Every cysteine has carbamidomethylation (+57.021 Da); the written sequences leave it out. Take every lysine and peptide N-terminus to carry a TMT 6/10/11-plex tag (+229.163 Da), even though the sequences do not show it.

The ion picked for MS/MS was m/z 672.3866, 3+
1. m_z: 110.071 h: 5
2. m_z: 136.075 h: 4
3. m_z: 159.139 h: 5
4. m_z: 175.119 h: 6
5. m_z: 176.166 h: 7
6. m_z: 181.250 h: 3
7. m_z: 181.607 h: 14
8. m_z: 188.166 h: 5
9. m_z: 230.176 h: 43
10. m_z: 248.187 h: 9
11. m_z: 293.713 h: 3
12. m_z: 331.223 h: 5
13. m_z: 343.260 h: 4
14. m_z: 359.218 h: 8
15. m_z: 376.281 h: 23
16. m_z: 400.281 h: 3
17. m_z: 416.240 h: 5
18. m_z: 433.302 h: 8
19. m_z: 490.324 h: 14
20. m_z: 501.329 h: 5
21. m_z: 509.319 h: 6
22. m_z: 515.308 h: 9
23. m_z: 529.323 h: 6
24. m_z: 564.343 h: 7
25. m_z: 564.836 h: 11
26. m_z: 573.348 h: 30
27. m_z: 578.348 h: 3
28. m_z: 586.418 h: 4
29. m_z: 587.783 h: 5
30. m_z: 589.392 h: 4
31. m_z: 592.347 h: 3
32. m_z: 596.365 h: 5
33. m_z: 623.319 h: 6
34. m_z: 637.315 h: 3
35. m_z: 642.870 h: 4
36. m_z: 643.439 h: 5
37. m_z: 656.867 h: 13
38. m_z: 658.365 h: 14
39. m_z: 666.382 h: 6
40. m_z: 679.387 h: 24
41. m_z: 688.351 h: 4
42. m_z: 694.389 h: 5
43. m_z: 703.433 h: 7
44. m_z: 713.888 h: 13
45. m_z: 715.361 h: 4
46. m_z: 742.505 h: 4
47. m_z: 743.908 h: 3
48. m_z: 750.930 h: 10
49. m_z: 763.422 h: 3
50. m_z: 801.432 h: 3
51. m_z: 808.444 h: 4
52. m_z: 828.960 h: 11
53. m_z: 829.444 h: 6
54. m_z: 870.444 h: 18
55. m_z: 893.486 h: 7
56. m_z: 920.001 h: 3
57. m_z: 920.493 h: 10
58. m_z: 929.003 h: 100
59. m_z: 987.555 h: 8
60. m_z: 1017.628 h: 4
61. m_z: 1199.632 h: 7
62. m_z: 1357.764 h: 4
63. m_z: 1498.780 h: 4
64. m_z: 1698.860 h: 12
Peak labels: nothing assigned
Likeliest peptide: unidentified

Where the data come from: This one is from Escherichia coli. The sample: strain: DH5-alpha; material: cell lysate digest; medium: LB broth. Protease: trypsin. The instrument in this experiment was Orbitrap Fusion; ions were fragmented by HCD.